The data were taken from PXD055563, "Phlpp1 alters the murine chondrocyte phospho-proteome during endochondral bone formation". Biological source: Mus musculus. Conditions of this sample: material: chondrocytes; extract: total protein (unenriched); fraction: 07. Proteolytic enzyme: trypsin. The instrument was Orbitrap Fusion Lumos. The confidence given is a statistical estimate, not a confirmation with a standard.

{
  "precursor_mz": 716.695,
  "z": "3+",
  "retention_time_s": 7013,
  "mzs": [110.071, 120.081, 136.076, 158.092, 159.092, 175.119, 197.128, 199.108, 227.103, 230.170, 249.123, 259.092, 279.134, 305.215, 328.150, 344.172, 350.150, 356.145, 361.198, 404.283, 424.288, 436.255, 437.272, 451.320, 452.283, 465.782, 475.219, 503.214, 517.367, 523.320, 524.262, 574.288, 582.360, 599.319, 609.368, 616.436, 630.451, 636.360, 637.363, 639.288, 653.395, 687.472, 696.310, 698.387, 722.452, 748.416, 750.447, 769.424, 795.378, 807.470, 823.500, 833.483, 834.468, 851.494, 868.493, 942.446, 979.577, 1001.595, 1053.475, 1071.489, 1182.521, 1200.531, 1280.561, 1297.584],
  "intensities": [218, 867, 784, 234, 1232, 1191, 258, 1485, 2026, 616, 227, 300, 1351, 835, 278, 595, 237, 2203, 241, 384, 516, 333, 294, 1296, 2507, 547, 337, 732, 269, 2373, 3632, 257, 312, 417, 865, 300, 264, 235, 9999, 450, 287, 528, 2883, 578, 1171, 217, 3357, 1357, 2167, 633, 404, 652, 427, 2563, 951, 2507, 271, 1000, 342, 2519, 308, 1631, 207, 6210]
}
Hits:
- [+304.2071]-FANLTPEEFVGDYWR (confidence 0.99)
Modified residues: a TMTpro tag on the N-terminus
Chemical formula: C95[13C]7H143N21[15N]2O28
Theoretical neutral mass: 2147.0648 Da
Share of listed intensity explained: 82%
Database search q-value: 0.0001
Neutral mass: 2147.063 Da
Annotated peaks:
* 637.36 = b3+
* 1297.58 = y10+
* 524.26 = y3+
* 750.45 = b4+
* 696.31 = y5+
* 851.49 = b5+
* 1071.49 = y8+
* 452.28 = b1+
* 942.45 = y7+
* 523.32 = b2+
* 356.15 = int PEE
* 795.38 = y6+
* 227.10 = int PE
* 1200.53 = y9+
* 199.11 = int TP
* 159.09 = imm W
* 175.12 = y1+
* 722.45 = a4+
* 120.08 = imm F
* 609.37 = a3+
* 305.22 = tag ion
* 136.08 = imm Y
* 503.21 = int PEEF
* 833.48 = b5-H2O+
* 344.17 = y2-NH3+
* 424.29 = a1+
* 639.29 = y4+
* 834.47 = b5-NH3+
* 823.50 = a5+
* 1053.48 = y8-H2O+
* 1182.52 = y9-H2O+
* 259.09 = int EE
* 328.15 = int TPE
* 361.20 = y2+
* 350.15 = int YW
* 158.09 = y1-NH3+
* 1280.56 = y10-NH3+